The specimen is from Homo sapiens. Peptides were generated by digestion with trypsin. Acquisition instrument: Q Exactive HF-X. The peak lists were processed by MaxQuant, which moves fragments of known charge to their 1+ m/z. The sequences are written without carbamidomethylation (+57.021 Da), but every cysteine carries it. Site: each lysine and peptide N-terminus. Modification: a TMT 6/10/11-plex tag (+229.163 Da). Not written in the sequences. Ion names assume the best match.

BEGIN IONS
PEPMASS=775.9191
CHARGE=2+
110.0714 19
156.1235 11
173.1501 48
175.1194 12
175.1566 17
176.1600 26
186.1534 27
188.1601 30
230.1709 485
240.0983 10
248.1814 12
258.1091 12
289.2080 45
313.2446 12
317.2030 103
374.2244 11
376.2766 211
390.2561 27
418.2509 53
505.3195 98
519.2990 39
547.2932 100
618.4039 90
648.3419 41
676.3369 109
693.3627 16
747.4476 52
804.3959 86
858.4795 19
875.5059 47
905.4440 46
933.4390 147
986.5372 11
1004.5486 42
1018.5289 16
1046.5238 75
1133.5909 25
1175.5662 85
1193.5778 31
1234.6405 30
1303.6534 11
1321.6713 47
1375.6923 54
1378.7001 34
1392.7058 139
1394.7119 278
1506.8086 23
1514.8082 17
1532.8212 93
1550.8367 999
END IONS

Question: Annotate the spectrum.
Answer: prec (1550.8367), intact tag (230.1709), y1 (376.2766), b6 (933.4390), b4 (676.3369), b1 (317.2030), b3 (547.2932), y2 (505.3195), y3 (618.4039), b5 (804.3959), b8 (1175.5662), b7 (1046.5238), b2 (418.2509), y4 (747.4476), y5 (875.5059), a6 (905.4440), a1 (289.2080), y6 (1004.5486), a4 (648.3419), a3 (519.2990), y8 (1234.6405), a2 (390.2561), y7 (1133.5909), y5-NH3 (858.4795), a7 (1018.5289), y6-H2O (986.5372), y4++ (374.2244)

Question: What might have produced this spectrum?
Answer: STEEQELEK
Match probability: 99%